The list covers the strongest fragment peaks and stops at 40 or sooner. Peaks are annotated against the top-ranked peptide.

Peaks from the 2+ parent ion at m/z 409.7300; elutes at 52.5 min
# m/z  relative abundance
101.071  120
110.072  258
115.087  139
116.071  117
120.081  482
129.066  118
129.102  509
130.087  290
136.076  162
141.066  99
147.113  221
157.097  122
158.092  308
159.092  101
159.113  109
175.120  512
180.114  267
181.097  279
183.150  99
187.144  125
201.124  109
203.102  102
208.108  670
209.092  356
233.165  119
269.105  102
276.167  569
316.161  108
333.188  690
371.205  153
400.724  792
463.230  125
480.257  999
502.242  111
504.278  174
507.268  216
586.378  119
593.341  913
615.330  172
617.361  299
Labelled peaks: 101.071 = a1, 120.081 = imm(F), 158.092 = y1-NH3, 175.120 = y1, 208.108 = b2-H2O, 209.092 = b2-NH3, 276.167 = y2, 316.161 = y3-NH3, 333.188 = y3, 400.724 = precursor-H2O^2, 463.230 = y4-NH3, 480.257 = y4, 593.341 = y5
Proposed peptide: QPIFGTR - 99%
Modifications: none
Explained intensity: 59%
Bond coverage: 5 of 6
Neutral mass: 817.445 Da
Specificity: one end was not made by the enzyme
Order not fixed by the main ion series: Q1-P2

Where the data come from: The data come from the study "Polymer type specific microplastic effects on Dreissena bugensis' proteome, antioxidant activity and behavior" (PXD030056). In terms of species, the sample is from Dreissena rostriformis bugensis. Experimental condition: material: digestive gland. The peptides come from proteins digested with trypsin. Acquisition was done on Q Exactive HF-X.